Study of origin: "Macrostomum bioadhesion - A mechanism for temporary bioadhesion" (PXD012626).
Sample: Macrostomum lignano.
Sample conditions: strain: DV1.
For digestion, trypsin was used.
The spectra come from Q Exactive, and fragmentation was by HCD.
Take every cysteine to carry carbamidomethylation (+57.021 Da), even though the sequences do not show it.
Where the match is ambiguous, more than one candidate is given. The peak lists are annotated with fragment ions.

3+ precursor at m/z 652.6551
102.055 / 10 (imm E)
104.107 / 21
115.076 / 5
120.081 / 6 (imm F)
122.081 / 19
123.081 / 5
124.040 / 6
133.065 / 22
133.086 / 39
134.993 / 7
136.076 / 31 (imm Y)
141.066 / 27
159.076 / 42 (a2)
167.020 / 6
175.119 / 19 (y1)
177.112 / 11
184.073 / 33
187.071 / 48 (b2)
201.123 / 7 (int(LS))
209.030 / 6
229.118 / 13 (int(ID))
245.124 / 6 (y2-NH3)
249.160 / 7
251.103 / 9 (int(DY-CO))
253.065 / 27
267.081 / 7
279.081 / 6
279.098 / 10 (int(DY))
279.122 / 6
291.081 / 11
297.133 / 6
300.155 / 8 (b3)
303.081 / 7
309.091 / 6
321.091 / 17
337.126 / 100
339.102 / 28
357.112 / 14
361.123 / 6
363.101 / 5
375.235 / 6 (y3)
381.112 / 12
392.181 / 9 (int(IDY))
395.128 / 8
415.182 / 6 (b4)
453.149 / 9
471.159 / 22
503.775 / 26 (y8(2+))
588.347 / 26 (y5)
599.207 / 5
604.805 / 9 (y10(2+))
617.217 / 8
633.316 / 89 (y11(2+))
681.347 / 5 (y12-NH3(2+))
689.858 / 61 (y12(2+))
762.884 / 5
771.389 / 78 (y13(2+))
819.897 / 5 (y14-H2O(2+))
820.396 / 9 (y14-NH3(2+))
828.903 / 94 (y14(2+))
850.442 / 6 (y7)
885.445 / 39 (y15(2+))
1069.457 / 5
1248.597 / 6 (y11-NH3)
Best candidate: GEIDYLGSDRFDNVLSR
Assignment confidence: 99%
Other candidates: nothing close
Modified residues: none
Chemical formula: C84H130N24O30
Precursor error: +2.6 ppm
Share of listed intensity explained: 56%
Stretches of unproven order: G1-E2, S8-D9, F11-D12, N13-V14, L15-S16